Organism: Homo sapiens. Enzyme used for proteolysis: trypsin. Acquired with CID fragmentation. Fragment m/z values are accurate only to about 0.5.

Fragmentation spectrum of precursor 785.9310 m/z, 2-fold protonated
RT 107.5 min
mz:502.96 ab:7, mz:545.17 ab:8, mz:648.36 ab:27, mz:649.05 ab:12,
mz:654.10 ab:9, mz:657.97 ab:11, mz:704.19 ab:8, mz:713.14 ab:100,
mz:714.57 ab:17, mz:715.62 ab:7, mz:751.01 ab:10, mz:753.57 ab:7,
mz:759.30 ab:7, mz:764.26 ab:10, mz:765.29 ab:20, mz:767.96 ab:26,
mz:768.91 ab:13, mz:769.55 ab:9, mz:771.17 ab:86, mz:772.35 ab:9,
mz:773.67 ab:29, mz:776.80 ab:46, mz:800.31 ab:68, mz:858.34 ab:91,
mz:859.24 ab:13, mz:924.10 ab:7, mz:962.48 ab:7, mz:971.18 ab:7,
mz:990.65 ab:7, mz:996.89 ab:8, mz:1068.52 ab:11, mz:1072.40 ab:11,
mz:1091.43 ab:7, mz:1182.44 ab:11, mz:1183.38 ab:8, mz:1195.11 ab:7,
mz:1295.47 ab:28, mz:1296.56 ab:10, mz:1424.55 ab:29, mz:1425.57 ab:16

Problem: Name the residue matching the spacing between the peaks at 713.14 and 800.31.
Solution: Between the peaks lies a gap of 87.17, matching serine (S), for which the residue mass is 87.03.

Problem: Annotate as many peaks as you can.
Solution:
502.96 y4
713.14 y6
800.31 y7
545.17 b3
657.97 b4
771.17 b5
858.34 b6
1068.52 b8
1182.44 b9
1295.47 b10
1424.55 b11
776.80 p-H2O++
772.35 b5 13C
859.24 b6 13C
1183.38 b9 13C
1296.56 b10 13C
1425.57 b11 13C

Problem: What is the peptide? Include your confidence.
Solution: [TMT6plex]-GEELLSPLNLEQ
Conf.: 99%
Other possibilities: none

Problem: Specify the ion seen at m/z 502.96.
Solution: m/z 502.96, ion y4, the last 4 residues (NLEQ), charge 1+.

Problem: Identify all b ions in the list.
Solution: b3, b4, b5, b6, b8, b9, b10 and b11.

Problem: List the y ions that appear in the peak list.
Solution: y4, y6 and y7.

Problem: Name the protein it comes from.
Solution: Unconventional myosin-Ic (MYO1C, O00159), residues 362 to 373.